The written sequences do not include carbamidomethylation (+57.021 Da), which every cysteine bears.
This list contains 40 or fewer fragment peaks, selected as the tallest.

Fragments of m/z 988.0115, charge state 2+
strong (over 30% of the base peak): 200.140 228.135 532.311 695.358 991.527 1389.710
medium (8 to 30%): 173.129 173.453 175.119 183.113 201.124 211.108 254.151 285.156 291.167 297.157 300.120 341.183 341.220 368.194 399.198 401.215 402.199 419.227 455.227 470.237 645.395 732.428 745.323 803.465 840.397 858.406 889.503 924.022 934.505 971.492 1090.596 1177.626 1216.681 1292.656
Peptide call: INIGTSPN(+0.98)SVGMASIIQGSK
How sure: 99%
PTMs: deamidation on N8 | Precursor mass error: -0.4 ppm | Protein's organism: Fusobacterium nucleatum | Neutral mass: 1974.008 Da
Annotated peaks:
mz,ion
291.167,y3
419.227,y4
532.311,y5
645.395,y6
732.428,y7
803.465,y8
934.505,y9
991.527,y10
1090.596,y11
1177.626,y12
1292.656,y13
1389.710,y14
695.358,y14++
228.135,b2
341.220,b3
401.215,y4-H2O
402.199,y4-NH3
211.108,b2-NH3
200.140,a2
173.129,int SI-CO
183.113,int SI-H2O
201.124,int SI
285.156,int NIG
300.120,int SPN(+0.98)

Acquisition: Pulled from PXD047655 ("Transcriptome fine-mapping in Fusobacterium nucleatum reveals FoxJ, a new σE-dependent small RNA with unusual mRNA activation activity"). The sample is from Fusobacterium nucleatum subsp. nucleatum ATCC 23726. Digestion protease: trypsin. Data were collected with HCD fragmentation on Orbitrap Fusion.